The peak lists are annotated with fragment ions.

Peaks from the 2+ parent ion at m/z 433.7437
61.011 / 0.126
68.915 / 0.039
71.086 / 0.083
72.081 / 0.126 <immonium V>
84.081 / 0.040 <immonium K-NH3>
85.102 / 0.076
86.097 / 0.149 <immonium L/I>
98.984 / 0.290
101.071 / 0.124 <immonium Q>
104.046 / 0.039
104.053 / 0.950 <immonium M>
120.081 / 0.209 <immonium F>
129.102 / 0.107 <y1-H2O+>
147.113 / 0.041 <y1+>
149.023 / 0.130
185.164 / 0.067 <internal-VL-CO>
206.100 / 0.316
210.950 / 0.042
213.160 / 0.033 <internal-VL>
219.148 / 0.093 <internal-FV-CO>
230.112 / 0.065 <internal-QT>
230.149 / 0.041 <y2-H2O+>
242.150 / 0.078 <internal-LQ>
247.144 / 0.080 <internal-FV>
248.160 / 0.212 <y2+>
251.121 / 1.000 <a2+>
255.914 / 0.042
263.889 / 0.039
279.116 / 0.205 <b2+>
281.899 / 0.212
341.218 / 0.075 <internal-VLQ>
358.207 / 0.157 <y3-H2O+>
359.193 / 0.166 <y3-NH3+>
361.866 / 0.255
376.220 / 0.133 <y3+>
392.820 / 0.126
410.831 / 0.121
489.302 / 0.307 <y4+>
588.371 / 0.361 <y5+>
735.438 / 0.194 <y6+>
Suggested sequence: MFVLQTK - 0.99
PTMs: none
Formula: C40H67N9O10S
Precursor mass error: -0.4 ppm
Matched intensity: 72%
Bond coverage: 6 of 6
Order taken from the database: none

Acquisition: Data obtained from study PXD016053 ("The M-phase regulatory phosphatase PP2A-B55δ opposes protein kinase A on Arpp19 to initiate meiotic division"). Species: Xenopus laevis. Cleavage enzyme: trypsin. The spectra were recorded on Q Exactive Plus.